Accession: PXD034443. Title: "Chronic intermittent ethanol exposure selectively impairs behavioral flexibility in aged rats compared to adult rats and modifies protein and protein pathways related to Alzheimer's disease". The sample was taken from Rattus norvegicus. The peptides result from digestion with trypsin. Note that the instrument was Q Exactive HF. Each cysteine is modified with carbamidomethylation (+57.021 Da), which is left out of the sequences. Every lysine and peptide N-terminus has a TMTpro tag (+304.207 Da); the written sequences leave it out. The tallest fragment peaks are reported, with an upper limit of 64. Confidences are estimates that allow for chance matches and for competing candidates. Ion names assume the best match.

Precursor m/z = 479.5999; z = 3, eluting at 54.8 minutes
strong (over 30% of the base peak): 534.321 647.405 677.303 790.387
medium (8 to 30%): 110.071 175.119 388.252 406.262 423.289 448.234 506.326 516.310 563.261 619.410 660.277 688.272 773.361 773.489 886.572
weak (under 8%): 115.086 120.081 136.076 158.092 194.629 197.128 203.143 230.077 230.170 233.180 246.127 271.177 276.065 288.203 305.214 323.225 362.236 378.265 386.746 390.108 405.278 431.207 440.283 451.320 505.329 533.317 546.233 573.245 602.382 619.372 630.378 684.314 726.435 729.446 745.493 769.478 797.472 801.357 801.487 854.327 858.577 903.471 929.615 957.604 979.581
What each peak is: 175.119 -> y1 +R; 288.203 -> y2 +L; 448.234 -> y3 +C; 563.261 -> y4 +D; 677.303 -> y5 +N; 790.387 -> y6 +L; 903.471 -> y7 +I; 406.262 -> b1 +T; 534.321 -> b2 +Q; 647.405 -> b3 +I; 158.092 -> y1-NH3; 271.177 -> y2-NH3; 431.207 -> y3-NH3; 546.233 -> y4-NH3; 660.277 -> y5-NH3; 773.361 -> y6-NH3; 516.310 -> b2-H2O; 630.378 -> b3-NH3; 378.265 -> a1; 506.326 -> a2; 619.410 -> a3; 230.077 -> internal ND; 276.065 -> internal DC; 390.108 -> internal NDC; 305.214 -> intact tag
Sequence: TQILNDCLR
Reliability: 0.99
Modified residues: only the fixed ones | Chemical formula: C54[13C]7H106N16[15N]2O19S | Calculated monoisotopic mass: 1435.7778 Da | Error: +0.1 ppm | Protein: Dedicator of cytokinesis 9 (Dock9, F1LSM8) | Precursor neutral mass: 1435.778 Da